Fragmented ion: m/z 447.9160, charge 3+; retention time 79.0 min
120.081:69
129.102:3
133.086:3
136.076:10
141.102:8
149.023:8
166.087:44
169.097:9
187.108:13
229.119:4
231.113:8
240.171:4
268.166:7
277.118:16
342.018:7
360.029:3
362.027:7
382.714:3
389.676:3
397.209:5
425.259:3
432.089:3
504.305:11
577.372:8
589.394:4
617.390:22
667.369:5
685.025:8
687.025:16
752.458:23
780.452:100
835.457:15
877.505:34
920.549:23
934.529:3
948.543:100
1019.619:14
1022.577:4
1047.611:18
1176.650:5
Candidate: LPRHIYPAVEF
Assignment confidence: 99%
Mods: none
Chemical formula: C65H96N16O15
Matched intensity: 81%
Bonds covered: 7 of 10
Protein match: Nuclear factor of activated T-cells, cytoplasmic 2 (NFATC2, Q13469)
Residues: 341-351
Protein's organism: Homo sapiens
Observed mass: 1340.726 Da
Residues whose order the peaks leave open: L1-H4
Fragment matches: {"948.543": "b8", "780.452": "b6", "120.081": "F immonium", "166.087": "y1", "877.505": "b7", "752.458": "a6", "920.549": "a8", "617.390": "b5", "1047.611": "b9", "277.118": "y2-H2O", "1019.619": "a9", "504.305": "b4", "136.076": "Y immonium", "169.097": "internal PA", "141.102": "internal PA-CO", "268.166": "internal PAV", "667.369": "internal PRHIY", "1176.650": "b10", "397.209": "internal PAVE", "229.119": "internal VE", "589.394": "a5"}

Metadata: The sample was taken from Homo sapiens. Sample details: material: primary tumor tissue (colon); clinical group: colorectal adenocarcinoma; extract: HLA class I peptides (W6/32 immunoprecipitation). Digestion protocol: none (no protease). Spectra from Orbitrap Ascend.